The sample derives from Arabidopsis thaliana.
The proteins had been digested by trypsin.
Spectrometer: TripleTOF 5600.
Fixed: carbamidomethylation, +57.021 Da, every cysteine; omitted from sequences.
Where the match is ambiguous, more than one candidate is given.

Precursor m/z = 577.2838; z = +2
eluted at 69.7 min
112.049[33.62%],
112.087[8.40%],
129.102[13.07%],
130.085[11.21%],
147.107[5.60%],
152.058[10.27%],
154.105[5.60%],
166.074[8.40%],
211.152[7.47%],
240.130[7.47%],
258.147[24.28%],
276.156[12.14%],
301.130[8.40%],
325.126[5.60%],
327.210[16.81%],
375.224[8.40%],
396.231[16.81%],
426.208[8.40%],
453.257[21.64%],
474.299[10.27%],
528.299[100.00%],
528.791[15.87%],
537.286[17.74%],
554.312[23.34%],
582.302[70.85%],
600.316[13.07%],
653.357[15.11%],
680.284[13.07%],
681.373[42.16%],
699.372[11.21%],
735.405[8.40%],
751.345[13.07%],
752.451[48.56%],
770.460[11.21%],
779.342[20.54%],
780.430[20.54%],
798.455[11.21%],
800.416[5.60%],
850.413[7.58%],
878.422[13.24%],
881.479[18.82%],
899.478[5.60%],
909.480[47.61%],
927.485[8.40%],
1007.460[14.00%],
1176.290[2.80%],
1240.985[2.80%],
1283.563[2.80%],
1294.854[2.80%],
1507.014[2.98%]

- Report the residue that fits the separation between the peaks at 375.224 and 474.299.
  The difference is 99.075, which corresponds to valine (V), residue mass 99.068.

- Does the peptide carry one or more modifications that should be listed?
  Yes, the peptide is modified: phosphorylation on S4.

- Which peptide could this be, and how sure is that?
  RVAS[Phospho]GEVVEK [0.99]

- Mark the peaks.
  112.09 is imm(R-NH3), 129.10 is y1-H2O, 130.09 is y1-NH3, 258.15 is y2-H2O, 276.16 is y2, 327.21 is b3, 375.22 is y3, 396.23 is b4-H3PO4, 453.26 is b5-H3PO4, 474.30 is y4, 528.30 is p-H3PO4(2+), 582.30 is b6-H3PO4, 680.28 is b6, 681.37 is b7-H3PO4, 779.34 is b7, 780.43 is b8-H3PO4, 800.42 is y8-H3PO4, 878.42 is b8, 899.48 is y9-H3PO4, 909.48 is b9-H3PO4, 1007.46 is b9

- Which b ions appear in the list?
  b3, b6, b7, b8 and b9.

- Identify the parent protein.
  ABSCISIC ACID-INSENSITIVE 5-like protein 2 (DPBF3, Q9LES3), residues 214 to 223.

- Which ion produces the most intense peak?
  At m/z 528.299 the ion is p-H3PO4(2+), which denotes the whole peptide after loss of phosphoric acid.